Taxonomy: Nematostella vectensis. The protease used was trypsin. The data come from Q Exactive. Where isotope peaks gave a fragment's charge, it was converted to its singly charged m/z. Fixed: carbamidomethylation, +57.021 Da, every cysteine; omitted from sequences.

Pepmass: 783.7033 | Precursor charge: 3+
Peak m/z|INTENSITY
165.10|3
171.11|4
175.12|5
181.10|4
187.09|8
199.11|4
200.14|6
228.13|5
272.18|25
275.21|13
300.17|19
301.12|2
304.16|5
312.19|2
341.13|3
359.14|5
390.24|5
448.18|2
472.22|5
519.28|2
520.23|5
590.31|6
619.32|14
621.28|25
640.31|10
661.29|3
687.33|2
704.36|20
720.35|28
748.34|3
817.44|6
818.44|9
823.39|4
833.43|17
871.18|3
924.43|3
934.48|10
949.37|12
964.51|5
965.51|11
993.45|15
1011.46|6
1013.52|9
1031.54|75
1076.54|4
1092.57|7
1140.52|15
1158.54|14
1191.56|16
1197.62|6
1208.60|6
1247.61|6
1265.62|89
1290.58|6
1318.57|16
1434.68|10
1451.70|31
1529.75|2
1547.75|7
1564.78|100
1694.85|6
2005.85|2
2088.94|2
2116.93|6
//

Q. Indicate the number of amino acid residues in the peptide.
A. Its length is 20 residues.

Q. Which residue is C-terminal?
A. Arginine, i.e. R.

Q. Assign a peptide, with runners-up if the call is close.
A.
1) NLLQHGCTSFCPTLVTSEER: confident, 99%

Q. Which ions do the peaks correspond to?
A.
y9	1031.54
y6	720.35
y5	621.28
y7	833.43
y10	1191.56
b11	1318.57
b9-H2O	993.45
b10-H2O	1140.52
b10	1158.54
y8	934.48
y9-H2O	1013.52
b9	1011.46
a2	200.14
a11	1290.58
internal CPT	359.14
internal CPTL	472.22
y1	175.12
y2	304.16
b2	228.13
y4	520.23
b7	823.39
internal CPT-H2O	341.13
b8	924.43
internal PTL	312.19

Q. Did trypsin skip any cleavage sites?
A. Zero missed sites.

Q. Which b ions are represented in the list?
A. b2, b7, b8, b9, b10 and b11.

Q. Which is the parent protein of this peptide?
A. N-acetylglucosamine-6-phosphate deacetylase (NEMVEDRAFT_v1g168601, A7SBC9), residues 89 to 108.

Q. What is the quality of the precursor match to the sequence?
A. Against the calculated m/z of 783.7036, the error is -0.4 ppm.